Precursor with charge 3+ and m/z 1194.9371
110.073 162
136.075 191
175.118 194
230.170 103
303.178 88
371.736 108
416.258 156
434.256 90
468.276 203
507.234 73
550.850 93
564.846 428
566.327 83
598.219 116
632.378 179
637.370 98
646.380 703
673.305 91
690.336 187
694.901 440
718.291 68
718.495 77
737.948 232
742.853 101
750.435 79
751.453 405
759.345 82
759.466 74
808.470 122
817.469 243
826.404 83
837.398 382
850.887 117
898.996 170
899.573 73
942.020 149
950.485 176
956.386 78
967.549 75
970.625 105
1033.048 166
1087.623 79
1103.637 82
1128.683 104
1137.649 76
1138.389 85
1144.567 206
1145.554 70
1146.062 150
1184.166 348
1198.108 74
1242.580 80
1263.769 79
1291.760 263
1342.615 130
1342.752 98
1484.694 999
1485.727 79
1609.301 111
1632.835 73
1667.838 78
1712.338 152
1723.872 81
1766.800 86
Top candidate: (+304.21)-YK(+304.21)VEYPIMYSTDPENGHIFNC(+57.02)IQR (0.99)
Molecular formula: C149[13C]14H246N36[15N]4O46S2 | Bond coverage: 14 of 23 | Source protein: Glutathione S-transferase 3, mitochondrial (MGST3, O14880) | Stretches of unproven order: K2-E4, M8-S10, T11-D12, P13-N15, G16-H17, N20-C21
Assigned peaks: {"175.12": "y1", "303.18": "y2", "416.26": "y3", "690.34": "y5", "837.40": "y6", "950.49": "y7", "1144.57": "y9", "1484.69": "y12", "742.85": "y12^2", "850.89": "y14^2", "468.28": "b1", "1128.68": "b4", "564.85": "b4^2", "1291.76": "b5", "646.38": "b5^2", "694.90": "b6^2", "751.45": "b7^2", "942.02": "b10^2", "673.31": "y5-NH3", "637.37": "b5-H2O^2", "808.47": "b8-NH3^2", "110.07": "imm H", "136.08": "imm Y"}

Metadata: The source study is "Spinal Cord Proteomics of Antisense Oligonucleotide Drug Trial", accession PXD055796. Sample species: Homo sapiens. Sample conditions: run type: fraction series; material: spinal cord tissue; extract: high-pH reversed-phase peptide fraction; fraction: 05. Digestion: trypsin. Instrument: Orbitrap Astral (fragmentation by HCD).